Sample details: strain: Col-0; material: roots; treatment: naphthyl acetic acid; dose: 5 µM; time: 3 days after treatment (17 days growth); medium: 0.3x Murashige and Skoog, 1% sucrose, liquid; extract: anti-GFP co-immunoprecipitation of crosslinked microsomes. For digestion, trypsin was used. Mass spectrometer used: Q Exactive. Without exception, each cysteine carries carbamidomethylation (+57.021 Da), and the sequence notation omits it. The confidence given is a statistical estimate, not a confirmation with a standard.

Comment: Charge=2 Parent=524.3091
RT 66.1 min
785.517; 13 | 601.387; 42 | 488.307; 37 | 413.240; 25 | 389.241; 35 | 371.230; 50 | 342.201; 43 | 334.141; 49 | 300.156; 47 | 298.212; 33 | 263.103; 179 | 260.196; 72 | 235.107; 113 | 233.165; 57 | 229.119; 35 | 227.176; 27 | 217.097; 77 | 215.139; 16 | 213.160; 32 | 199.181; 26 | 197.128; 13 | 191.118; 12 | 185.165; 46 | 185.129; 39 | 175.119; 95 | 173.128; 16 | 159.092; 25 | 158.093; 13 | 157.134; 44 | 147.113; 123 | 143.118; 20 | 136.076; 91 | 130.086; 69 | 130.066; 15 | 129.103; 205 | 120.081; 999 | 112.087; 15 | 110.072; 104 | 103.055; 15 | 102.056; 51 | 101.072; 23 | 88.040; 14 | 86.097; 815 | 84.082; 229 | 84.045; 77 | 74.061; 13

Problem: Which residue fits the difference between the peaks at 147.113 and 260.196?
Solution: The spacing of 113.083 matches leucine or isoleucine (L/I), whose residue mass is 113.084.

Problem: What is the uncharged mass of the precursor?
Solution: 1046.604 Da. Working: subtract the proton mass 1.00728 from the m/z, then multiply by 2.

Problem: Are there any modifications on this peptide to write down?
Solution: No.

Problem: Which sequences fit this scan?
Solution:
- FDALLVELK: high, 99%

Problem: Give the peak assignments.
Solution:
mz,ion
84.045,imm E-H2O
84.082,imm K-NH3
86.097,imm L/I
88.040,imm D
102.056,imm E
120.081,imm F
129.103,y(1)-H2O
130.086,y(1)-NH3
147.113,y(1)
157.134,internal AL-CO
185.129,internal AL
185.165,internal LV-CO
199.181,internal LL-CO
213.160,internal LV
227.176,internal LL
229.119,internal VE
235.107,a(2)
260.196,y(2)
263.103,b(2)
298.212,internal ALL
300.156,internal DAL
334.141,b(3)
342.201,internal LVE
371.230,y(3)-H2O
389.241,y(3)
413.240,internal DALL
488.307,y(4)
601.387,y(5)
785.517,y(7)

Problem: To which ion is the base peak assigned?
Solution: At m/z 120.081 the ion is imm F, which denotes the immonium ion of phenylalanine.